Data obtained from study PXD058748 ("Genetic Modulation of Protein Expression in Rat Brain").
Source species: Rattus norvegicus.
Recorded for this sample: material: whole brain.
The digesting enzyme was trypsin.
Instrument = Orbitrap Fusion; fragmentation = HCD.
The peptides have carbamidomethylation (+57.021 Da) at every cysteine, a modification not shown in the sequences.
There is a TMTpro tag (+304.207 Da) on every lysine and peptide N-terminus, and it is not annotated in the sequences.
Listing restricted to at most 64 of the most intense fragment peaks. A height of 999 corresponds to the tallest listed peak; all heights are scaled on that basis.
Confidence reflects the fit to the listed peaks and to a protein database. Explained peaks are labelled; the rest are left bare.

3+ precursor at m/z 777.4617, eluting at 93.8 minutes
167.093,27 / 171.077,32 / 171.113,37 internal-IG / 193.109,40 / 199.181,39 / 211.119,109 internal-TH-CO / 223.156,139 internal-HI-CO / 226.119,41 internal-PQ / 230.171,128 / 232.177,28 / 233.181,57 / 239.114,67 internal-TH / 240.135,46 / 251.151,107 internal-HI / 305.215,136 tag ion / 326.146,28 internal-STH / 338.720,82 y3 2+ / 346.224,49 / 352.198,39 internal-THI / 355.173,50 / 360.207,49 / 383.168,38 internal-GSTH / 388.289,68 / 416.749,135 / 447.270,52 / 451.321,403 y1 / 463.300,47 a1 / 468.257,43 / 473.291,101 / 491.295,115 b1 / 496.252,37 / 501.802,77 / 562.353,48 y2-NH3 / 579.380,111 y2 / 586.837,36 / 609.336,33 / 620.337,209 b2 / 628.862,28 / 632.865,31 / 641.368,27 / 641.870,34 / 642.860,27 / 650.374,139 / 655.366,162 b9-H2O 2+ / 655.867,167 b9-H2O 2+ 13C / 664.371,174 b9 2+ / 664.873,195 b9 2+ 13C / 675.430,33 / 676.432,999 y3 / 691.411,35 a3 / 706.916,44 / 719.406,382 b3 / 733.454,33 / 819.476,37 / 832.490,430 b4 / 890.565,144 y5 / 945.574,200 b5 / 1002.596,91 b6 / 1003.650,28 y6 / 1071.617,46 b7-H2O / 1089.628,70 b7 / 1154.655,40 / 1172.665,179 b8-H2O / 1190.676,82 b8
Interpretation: WEVLIGSTHILTPQK
ID confidence: 0.99
Mods: only the fixed ones | Molecular formula: C96[13C]14H178N22[15N]4O28 | Share of listed intensity explained: 76% | Cleavages seen: 13 of 14 | From protein: Syntaxin-binding protein 1 (Stxbp1, P61765) | Observed mass: 2329.363 Da | Order taken from the database: L11-T12